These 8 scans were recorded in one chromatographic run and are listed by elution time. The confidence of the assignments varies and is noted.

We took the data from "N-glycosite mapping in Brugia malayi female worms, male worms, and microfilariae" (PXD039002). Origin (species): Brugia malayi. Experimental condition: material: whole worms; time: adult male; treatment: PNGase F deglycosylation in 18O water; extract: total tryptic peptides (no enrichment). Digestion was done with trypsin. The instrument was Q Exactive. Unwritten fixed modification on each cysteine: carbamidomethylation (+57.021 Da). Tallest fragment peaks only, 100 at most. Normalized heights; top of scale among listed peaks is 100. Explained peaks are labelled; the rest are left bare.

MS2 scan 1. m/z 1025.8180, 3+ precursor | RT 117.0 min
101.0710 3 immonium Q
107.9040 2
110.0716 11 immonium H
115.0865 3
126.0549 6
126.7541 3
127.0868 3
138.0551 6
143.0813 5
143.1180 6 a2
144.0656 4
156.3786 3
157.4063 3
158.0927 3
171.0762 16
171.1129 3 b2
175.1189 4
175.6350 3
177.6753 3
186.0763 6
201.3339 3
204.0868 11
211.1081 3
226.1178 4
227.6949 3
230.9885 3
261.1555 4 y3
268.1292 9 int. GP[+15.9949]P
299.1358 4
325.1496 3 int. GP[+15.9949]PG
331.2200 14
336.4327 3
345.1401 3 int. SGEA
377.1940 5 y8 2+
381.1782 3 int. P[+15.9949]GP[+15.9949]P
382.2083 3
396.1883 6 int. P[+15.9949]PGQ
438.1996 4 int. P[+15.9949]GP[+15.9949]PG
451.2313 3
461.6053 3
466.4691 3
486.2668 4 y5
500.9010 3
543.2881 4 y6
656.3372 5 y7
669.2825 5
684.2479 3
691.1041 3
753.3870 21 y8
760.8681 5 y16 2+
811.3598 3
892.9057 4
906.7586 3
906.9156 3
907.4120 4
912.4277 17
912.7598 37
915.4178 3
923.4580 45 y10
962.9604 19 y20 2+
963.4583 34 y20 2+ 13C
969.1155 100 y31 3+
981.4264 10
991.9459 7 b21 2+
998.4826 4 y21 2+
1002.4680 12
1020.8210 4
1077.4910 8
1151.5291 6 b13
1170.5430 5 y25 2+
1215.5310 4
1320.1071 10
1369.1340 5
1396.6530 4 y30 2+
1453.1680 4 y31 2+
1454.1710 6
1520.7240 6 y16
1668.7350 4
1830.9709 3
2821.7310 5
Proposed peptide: GLP[+15.9949]GP[+15.9949]PGQSGEAAPP[+15.9949]GHP[+15.9949]GEQGIP[+15.9949]GPP[+15.9949]GPQGGK
Est. probability: 0.20
Other contenders: GLP[+15.9949]GPP[+15.9949]GQSGEAAP[+15.9949]PGHP[+15.9949]GEQGIP[+15.9949]GPP[+15.9949]GPQGGK (prob. 0.20)
Measured neutral mass: 3074.432 Da

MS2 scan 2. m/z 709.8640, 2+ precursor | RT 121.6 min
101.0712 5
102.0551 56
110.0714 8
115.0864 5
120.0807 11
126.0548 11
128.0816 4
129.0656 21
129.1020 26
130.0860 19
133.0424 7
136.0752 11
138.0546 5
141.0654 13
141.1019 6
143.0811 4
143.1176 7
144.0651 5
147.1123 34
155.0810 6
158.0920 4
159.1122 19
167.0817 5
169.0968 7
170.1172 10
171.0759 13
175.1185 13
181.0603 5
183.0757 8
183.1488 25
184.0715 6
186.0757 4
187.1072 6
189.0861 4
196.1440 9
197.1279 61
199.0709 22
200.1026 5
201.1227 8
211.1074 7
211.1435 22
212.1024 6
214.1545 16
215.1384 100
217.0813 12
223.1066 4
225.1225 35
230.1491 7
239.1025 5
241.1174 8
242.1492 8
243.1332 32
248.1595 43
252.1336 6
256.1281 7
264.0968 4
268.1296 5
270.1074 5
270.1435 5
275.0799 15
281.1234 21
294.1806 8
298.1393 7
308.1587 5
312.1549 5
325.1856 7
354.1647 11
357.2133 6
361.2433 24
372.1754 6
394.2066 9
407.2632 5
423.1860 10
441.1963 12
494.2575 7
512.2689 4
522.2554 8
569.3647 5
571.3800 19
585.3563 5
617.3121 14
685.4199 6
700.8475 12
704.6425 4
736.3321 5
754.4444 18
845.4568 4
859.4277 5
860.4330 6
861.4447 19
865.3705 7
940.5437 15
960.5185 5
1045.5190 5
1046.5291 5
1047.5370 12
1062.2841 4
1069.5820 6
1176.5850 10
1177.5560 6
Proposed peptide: unassigned
Measured neutral mass: 1417.713 Da

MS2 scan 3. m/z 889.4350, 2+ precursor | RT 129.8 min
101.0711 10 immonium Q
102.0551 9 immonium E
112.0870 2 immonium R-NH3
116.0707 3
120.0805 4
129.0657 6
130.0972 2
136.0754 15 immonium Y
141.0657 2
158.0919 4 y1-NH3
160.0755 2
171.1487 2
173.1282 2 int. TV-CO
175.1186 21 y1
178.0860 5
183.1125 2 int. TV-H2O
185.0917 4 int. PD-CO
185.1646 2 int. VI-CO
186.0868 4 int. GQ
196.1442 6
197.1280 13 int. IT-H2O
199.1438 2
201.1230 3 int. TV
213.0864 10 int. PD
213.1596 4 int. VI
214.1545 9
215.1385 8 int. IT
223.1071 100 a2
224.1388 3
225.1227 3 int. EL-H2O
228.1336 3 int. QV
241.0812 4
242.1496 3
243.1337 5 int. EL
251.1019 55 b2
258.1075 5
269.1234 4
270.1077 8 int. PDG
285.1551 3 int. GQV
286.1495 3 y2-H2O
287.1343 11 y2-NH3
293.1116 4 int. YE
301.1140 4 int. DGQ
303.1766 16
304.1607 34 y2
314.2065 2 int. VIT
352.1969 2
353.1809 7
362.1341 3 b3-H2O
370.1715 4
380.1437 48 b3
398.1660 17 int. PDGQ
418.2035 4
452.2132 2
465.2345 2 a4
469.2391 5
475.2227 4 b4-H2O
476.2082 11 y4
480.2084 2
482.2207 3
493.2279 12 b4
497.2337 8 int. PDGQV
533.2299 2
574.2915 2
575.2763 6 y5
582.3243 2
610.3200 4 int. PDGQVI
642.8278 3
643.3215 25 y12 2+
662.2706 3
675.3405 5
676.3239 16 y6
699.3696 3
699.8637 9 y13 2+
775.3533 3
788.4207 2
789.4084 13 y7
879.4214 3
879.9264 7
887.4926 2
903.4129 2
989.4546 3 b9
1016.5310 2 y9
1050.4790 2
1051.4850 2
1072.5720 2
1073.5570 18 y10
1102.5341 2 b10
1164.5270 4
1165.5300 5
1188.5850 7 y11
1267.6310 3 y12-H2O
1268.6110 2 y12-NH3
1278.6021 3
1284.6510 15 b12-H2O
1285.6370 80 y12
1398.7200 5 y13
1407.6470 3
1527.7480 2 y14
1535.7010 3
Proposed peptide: SYELPDGQVITVGN[+0.9840]ER
Est. probability: 0.99
Other contenders: -
Precursor error: +1.4 ppm
Intensity explained: 80%
Measured neutral mass: 1776.855 Da

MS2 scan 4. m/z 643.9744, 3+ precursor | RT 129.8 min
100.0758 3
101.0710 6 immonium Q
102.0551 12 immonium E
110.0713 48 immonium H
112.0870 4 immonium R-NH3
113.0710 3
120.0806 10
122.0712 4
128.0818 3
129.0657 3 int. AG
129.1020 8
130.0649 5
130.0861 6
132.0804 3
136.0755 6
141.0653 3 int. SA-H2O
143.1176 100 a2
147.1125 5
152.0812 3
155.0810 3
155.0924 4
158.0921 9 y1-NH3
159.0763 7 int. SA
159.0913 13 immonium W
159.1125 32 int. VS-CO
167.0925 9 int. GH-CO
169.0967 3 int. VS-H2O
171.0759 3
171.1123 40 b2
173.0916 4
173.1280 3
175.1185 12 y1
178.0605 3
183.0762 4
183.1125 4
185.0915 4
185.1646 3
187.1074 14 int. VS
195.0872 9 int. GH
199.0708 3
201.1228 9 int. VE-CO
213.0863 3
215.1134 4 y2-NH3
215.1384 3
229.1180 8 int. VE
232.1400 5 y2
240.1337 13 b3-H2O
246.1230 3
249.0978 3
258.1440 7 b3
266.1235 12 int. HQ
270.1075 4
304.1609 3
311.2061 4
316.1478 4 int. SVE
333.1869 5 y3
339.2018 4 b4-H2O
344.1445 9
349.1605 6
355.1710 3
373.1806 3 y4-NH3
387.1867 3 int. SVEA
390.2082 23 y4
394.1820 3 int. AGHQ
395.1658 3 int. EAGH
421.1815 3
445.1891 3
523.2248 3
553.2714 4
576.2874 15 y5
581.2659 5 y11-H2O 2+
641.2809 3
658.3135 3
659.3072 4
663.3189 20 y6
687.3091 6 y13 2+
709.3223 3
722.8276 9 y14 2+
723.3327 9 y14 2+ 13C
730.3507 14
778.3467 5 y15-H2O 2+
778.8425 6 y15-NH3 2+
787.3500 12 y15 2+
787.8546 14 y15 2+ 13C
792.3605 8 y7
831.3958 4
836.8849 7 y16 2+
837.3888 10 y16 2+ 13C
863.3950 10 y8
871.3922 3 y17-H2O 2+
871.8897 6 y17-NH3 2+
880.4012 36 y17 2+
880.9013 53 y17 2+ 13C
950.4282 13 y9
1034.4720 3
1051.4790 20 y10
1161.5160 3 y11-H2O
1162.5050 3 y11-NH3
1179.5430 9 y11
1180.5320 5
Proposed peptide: AVSVEAGHQTSAESWGTGR
Est. probability: 0.99
Other contenders: -
Precursor error: +1.9 ppm
Intensity explained: 79%
Measured neutral mass: 1928.901 Da

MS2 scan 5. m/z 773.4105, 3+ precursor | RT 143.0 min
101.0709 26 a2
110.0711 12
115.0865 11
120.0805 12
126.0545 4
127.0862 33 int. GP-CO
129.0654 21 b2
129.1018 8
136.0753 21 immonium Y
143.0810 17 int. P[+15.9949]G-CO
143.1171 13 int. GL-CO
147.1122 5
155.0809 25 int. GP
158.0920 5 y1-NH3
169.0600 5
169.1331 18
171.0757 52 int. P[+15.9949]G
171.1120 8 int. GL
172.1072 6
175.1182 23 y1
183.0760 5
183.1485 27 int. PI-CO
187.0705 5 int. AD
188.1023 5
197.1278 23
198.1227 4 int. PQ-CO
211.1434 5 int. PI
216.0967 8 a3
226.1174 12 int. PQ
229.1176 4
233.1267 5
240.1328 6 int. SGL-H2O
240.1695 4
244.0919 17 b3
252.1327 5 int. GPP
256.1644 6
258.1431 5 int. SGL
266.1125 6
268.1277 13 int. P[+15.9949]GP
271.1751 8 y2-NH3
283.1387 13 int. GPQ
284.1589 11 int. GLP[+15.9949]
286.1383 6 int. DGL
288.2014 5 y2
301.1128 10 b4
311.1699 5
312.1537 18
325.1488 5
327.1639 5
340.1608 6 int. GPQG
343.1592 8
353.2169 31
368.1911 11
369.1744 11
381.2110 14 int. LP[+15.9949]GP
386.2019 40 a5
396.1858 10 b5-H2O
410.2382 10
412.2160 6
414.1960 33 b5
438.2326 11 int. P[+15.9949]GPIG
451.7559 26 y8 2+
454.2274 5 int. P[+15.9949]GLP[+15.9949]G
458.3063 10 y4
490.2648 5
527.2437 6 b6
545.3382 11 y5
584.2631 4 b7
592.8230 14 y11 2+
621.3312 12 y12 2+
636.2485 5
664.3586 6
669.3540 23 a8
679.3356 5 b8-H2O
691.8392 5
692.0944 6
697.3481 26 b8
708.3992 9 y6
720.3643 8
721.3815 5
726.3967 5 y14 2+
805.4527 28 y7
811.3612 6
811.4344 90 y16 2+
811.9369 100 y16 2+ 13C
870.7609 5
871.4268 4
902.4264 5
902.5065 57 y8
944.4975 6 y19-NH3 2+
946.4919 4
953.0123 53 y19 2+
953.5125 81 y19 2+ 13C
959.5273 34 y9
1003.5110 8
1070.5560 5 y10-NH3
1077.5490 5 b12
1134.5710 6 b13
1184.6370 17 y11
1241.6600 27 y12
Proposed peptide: GADGLP[+15.9949]GLP[+15.9949]GPIGPQGPPYSGLIR
Est. probability: 0.75
Other contenders: -
Measured neutral mass: 2317.210 Da

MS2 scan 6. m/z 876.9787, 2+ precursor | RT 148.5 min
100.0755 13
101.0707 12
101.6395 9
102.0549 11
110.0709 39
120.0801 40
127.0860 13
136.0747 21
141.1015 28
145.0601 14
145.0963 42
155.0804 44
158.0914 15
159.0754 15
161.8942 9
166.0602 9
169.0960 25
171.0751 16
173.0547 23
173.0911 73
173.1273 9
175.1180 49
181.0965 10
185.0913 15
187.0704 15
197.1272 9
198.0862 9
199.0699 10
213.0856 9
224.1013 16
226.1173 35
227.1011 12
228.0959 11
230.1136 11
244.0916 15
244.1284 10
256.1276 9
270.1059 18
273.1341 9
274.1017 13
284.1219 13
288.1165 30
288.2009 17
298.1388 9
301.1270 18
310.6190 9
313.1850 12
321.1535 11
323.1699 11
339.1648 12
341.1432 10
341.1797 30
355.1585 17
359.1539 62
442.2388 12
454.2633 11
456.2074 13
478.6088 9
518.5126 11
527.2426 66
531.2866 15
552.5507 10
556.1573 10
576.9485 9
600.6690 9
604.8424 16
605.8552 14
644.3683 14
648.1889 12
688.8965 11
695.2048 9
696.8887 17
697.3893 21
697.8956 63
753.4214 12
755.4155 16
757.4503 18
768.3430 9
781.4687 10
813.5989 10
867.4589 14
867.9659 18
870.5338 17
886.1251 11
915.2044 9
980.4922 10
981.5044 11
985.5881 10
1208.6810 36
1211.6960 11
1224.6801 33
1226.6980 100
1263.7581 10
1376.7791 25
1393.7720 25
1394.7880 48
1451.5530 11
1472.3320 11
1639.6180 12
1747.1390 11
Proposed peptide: unknown
Measured neutral mass: 1751.943 Da

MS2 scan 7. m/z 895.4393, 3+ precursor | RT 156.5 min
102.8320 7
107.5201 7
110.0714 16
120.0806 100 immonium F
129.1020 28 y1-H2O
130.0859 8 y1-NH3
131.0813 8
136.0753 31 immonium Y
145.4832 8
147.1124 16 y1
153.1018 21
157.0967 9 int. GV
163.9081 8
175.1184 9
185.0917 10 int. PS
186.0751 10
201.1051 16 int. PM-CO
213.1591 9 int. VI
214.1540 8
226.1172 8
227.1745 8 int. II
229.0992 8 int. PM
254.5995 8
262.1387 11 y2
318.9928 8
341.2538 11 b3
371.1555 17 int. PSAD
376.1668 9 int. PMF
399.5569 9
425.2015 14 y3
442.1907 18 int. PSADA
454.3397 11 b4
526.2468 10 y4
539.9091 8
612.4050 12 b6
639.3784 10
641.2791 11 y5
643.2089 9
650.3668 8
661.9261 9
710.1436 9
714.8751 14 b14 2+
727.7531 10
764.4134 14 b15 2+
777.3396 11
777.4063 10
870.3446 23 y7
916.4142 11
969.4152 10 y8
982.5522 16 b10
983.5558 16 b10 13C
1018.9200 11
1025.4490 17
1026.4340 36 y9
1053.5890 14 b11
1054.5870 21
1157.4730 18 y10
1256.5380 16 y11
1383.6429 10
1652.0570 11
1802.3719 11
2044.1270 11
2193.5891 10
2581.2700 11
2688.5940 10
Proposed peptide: KVIISAPSADAPMFVMGVNN[+0.9840]DTYDK
Est. probability: 0.60
Other contenders: KVIISAPSADAPMFVMGVN[+0.9840]NDTYDK (prob. 0.40)
Measured neutral mass: 2683.296 Da

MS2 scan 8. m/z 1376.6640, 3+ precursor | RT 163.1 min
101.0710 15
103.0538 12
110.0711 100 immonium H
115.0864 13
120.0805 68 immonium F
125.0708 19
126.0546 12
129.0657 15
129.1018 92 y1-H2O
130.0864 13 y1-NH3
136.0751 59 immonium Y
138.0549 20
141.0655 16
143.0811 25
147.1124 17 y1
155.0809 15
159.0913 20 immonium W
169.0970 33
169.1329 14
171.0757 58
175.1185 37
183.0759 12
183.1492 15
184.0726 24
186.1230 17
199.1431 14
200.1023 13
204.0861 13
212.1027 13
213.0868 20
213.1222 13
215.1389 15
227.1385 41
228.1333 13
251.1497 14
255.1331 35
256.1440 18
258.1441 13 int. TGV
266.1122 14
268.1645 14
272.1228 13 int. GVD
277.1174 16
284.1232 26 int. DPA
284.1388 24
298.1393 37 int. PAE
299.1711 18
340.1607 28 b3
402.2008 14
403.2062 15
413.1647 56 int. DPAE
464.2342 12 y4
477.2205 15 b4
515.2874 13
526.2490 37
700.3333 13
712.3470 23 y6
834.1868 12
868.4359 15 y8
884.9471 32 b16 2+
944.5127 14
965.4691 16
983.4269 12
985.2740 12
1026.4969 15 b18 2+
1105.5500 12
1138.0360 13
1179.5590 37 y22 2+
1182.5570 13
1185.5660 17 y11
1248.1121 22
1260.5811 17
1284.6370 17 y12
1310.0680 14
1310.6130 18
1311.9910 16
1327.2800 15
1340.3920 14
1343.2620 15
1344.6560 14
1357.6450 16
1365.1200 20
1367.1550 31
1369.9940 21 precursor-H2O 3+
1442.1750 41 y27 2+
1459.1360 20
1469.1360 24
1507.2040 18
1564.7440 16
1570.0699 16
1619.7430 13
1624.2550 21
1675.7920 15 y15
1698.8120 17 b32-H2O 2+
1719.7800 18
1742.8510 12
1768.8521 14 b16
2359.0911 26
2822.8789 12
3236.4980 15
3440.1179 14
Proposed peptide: TTHHISVHN[+0.9840]SKDPAEIPWGVDGAEYVVESTGVFTTTDK isolated at M+2
Est. probability: 0.90
Other contenders: -
Intensity explained: 39%
Measured neutral mass: 4126.970 Da (M+2 peak)